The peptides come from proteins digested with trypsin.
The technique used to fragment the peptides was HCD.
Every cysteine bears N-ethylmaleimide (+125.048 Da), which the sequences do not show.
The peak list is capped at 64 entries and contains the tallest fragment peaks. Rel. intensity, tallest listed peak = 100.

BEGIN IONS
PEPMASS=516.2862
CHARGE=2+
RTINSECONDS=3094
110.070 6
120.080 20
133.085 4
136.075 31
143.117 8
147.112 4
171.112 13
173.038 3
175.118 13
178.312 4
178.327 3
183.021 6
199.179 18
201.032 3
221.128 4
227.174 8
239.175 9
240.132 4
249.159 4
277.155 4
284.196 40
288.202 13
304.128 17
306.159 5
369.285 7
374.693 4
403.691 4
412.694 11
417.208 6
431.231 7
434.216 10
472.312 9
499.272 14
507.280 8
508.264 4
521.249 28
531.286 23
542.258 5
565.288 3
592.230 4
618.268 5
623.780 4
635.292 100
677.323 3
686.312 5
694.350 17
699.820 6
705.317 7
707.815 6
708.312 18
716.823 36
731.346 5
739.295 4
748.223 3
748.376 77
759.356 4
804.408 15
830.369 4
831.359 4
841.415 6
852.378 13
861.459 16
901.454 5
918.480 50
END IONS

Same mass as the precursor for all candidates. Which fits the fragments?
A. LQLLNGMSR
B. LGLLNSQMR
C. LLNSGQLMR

Result: B, LGLLNSQMR. b and y ions that find a matching peak: 2 for A, 12 for B and 4 for C.

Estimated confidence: 0.99
Assignments: 143.12 (a2) | 171.11 (b2) | 175.12 (y1) | 199.18 (int(LL-CO)) | 227.17 (int(LL)) | 284.20 (b3) | 306.16 (y2) | 374.69 (y6^2+) | 431.23 (y7^2+) | 434.22 (y3) | 507.28 (precursor-H2O^2+) | 521.25 (y4) | 618.27 (y5-NH3) | 635.29 (y5) | 731.35 (y6-NH3) | 748.38 (y6) | 861.46 (y7) | 901.45 (y8-NH3) | 918.48 (y8)